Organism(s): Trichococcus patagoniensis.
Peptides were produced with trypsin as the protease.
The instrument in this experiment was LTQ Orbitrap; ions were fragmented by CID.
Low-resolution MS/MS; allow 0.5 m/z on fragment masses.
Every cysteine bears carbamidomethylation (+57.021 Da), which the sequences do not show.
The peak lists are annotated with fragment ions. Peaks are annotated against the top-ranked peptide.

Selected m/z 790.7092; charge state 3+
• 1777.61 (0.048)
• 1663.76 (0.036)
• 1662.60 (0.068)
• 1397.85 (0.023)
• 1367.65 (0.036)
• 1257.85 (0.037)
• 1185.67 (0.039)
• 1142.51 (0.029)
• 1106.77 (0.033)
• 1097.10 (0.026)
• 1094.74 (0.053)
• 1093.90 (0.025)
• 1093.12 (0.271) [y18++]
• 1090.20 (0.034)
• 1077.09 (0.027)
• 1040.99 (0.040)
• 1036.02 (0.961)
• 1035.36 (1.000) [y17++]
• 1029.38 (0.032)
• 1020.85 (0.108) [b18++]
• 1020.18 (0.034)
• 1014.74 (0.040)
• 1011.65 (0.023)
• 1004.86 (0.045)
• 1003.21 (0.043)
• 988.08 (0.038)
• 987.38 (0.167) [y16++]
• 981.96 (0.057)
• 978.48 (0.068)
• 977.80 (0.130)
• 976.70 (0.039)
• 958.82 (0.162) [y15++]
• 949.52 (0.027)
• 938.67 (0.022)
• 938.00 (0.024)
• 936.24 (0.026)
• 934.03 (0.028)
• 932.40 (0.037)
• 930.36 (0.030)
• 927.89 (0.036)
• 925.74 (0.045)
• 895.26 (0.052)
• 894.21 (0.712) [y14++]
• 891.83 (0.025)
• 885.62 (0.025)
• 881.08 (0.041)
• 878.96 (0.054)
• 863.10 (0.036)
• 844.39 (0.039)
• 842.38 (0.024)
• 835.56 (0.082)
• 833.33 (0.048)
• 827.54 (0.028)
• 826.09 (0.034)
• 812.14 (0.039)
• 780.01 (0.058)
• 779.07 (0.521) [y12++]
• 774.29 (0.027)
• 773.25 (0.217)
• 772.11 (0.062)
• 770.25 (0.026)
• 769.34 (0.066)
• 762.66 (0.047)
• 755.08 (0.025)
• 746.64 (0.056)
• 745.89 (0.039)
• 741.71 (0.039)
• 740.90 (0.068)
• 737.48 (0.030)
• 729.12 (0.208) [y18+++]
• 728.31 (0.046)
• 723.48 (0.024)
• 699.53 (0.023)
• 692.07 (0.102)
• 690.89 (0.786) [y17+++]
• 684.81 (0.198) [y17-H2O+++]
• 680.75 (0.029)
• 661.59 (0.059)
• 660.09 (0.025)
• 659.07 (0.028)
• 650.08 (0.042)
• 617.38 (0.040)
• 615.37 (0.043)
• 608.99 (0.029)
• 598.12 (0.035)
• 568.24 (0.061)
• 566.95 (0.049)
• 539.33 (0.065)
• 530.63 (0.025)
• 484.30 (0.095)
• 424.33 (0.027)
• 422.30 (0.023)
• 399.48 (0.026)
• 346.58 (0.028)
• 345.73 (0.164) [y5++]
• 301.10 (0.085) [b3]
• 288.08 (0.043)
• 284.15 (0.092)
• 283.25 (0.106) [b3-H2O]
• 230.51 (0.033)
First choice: QGDPGETQFYLSLEDDLMRR - 99%
Modifications: none | Monoisotopic mass: 2369.0958 Da | Precursor error: +4.2 ppm | Share of listed intensity explained: 49% | Cleavages seen: 8 of 19 | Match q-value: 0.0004 | Taxon: Trichococcus patagoniensis | Order taken from the database: Q1-G2, T7-Q8, F9-D15, D16-M18